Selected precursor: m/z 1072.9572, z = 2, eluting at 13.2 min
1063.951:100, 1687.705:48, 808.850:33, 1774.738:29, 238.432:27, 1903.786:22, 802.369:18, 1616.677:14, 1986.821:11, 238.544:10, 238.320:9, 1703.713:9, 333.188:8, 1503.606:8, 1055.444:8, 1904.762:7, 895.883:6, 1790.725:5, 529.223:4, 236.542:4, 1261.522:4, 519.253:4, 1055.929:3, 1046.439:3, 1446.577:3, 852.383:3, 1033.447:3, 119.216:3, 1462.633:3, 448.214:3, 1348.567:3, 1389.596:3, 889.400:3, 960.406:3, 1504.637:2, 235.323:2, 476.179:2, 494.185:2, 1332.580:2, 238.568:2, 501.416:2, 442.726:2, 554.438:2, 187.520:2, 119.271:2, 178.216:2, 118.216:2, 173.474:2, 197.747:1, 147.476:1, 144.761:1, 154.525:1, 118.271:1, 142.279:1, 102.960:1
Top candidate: QPESSPGGGSGGGGGSSPGEADTGR (high, 99%)
Molecular formula: C82H129N29O39
Calculated mass: 2143.9002 Da
Mass error: -0.2 ppm
Matched intensity: 77%
Bonds covered: 17 of 24
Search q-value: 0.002
Order not shown by the fragments: Q1-P2, P18-E20, T23-R25
Peak assignments: {"y3": 333.188, "y4": 448.214, "y5": 519.253, "y8": 802.369, "y9": 889.400, "y11": 1033.447, "y15": 1261.522, "y16": 1348.567, "y18": 1462.633, "y20": 1616.677, "y20 2+": 808.850, "y21": 1703.713, "y22": 1790.725, "y22 2+": 895.883, "z10": 960.406, "z16": 1332.580, "z17": 1389.596, "z18": 1446.577, "z19": 1503.606, "z21": 1687.705, "z22": 1774.738, "z23": 1903.786, "b5": 529.223, "b13": 1055.444, "c24-H": 1986.821, "parent-H2O 2+": 1063.951}

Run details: Recorded for this sample: run type: standard; material: synthetic tryptic peptide pool. Peptides were fragmented with EThcD and the spectra were recorded on Orbitrap Fusion ETD. No biological sample was used; the peptides were synthesised.